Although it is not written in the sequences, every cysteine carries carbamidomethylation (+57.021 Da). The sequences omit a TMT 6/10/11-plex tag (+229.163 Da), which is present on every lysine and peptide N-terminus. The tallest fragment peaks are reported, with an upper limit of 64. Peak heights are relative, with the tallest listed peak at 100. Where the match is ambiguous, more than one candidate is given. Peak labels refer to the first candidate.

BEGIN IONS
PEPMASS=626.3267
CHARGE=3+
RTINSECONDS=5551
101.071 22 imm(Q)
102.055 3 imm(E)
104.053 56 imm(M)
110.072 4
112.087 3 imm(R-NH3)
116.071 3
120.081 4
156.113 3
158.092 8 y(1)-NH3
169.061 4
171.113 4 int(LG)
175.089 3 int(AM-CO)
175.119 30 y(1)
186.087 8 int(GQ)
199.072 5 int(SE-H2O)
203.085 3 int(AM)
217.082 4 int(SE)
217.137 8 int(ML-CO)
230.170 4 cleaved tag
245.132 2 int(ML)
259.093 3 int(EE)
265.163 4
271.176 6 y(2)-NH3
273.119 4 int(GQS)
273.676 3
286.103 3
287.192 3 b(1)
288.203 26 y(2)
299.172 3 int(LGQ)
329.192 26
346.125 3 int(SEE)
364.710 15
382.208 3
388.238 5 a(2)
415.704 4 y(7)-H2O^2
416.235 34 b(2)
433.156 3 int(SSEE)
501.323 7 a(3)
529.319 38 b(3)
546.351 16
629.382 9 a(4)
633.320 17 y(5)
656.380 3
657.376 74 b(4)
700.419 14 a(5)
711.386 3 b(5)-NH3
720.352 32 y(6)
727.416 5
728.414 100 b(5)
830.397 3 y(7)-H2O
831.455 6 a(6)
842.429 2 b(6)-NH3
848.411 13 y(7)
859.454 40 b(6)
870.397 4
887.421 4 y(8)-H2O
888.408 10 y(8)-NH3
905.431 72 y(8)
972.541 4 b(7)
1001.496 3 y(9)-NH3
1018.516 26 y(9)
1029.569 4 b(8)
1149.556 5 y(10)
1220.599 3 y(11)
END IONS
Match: GELQAMLGQSSEELR
Conf.: 99%
Modifications: only the fixed ones
Elemental formula: C75[13C]4H134N21[15N]O28S
Monoisotopic mass: 1875.9563 Da
Explained intensity: 88%
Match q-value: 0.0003
Order not fixed by the main ion series: S11-E13

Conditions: The sample under study is from Canis lupus familiaris. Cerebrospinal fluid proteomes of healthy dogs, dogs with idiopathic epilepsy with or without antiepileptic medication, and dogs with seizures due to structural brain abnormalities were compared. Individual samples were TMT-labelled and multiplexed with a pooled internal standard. Experimental condition: material: cerebrospinal fluid. Enzymatic digestion was performed using trypsin. Instrument used: Q Exactive Plus.